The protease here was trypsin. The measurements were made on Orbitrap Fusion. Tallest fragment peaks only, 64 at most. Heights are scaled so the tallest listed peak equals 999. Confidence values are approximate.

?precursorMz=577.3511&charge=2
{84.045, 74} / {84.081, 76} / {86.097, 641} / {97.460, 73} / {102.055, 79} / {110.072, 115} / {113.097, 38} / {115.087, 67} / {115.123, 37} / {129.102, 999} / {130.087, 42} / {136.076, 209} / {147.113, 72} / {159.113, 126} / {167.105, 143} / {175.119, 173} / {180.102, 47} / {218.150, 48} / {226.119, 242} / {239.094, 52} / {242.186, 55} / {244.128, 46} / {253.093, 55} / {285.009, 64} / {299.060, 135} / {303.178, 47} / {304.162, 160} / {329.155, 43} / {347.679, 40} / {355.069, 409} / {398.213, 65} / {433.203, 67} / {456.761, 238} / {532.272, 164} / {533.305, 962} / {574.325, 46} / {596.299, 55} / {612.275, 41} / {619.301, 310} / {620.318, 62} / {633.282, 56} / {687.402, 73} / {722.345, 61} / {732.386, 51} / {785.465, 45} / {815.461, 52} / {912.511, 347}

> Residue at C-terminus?
Lysine [K].

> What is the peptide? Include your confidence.
1. LKPQIDAAVAK | 0.99

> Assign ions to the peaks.
147.113 y1; 218.150 y2; 574.325 y6; 687.402 y7; 815.461 y8; 912.511 y9; 456.761 y9++; 242.186 b2; 129.102 y1-H2O; 130.087 y1-NH3; 596.299 int(PQIDAA); 84.045 Q-NH3 immonium; 84.081 K-NH3 immonium; 86.097 L/I immonium

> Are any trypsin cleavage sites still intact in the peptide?
None were missed.

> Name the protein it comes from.
Dienelactone hydrolase domain-containing protein (CHLRE_16g679800v5, A0A2K3CV50), residues 107 to 117.